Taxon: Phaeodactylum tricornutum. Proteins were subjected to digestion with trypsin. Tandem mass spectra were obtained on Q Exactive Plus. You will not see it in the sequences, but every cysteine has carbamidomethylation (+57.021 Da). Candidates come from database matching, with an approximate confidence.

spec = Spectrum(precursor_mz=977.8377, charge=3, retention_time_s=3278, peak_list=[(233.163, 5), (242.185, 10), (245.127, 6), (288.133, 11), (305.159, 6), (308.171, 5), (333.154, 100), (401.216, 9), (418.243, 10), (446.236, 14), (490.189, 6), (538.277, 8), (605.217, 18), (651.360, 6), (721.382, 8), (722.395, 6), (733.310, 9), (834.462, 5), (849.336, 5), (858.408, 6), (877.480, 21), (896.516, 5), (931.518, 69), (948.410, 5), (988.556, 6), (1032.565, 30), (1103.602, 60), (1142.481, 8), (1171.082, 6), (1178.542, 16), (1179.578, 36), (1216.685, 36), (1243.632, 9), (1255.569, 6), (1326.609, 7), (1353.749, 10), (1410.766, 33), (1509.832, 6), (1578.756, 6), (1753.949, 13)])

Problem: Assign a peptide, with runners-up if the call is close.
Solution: ANFIKPYNDDPFVGHLATPITSSAVTR [0.99]

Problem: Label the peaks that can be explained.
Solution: int(IK) = 242.185, int(PF) = 245.127, a3 = 305.159, int(GHL) = 308.171, b3 = 333.154, int(PFVG) = 401.216, a4 = 418.243, b4 = 446.236, int(PYND) = 490.189, int(PFVGH) = 538.277, int(PYNDD) = 605.217, int(PFVGHL) = 651.360, y7 = 721.382, b15^2+ = 858.408, y17^2+ = 877.480, y9 = 931.518, y10 = 1032.565, y11 = 1103.602, y22-NH3^2+ = 1171.082, b10 = 1178.542, y22^2+ = 1179.578, y12 = 1216.685, y13 = 1353.749, y14 = 1410.766, y15 = 1509.832, b14 = 1578.756, y17 = 1753.949

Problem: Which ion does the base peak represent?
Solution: m/z 333.154 represents b3, namely the first 3 residues (ANF), charge 1+.

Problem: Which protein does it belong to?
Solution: Photosystem I reaction center subunit XI (psaL, A0T0M6), residues 2 to 28.

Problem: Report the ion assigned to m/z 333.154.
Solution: Ion: b3. m/z: 333.154. Corresponds to the first 3 residues (ANF), charge 1+.

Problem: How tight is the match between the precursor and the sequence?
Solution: Calc. m/z 977.8382, error -0.5 ppm.